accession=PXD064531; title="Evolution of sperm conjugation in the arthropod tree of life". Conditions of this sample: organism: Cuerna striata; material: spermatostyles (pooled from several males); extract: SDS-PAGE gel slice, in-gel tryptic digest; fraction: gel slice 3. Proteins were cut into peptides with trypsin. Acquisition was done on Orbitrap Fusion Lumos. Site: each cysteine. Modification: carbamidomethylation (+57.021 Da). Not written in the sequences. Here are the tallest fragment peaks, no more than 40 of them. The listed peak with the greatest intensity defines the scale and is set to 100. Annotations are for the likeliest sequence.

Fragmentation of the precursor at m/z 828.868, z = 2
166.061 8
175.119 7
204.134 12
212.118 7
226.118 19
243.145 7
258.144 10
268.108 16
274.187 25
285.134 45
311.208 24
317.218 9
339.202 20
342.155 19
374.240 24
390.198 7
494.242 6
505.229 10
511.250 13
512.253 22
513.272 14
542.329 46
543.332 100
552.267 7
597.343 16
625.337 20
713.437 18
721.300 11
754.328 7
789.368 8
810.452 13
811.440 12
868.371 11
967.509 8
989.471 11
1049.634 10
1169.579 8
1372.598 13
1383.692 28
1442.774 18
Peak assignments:
y3 +NEK 390.198
y4 +D 505.229
y6 +SE 721.300
y7 +F 868.371
y12 1372.598
b2 +FH 285.134
b3 +G 342.155
b7 789.368
y2-H2O 258.144
Proposed peptide: FHGFSNVFSEDNEK
Match probability: 90%
Other contenders: nothing close
Modified residues: none
Elemental formula: C74H101N19O25
Monoisotopic mass: 1655.7216 Da
Matched intensity: 19%
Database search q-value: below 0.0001
Source protein: VWFA domain-containing protein (g.33904, A0A1B6GTQ8)
Residues: 175-188
Neutral mass: 1655.721 Da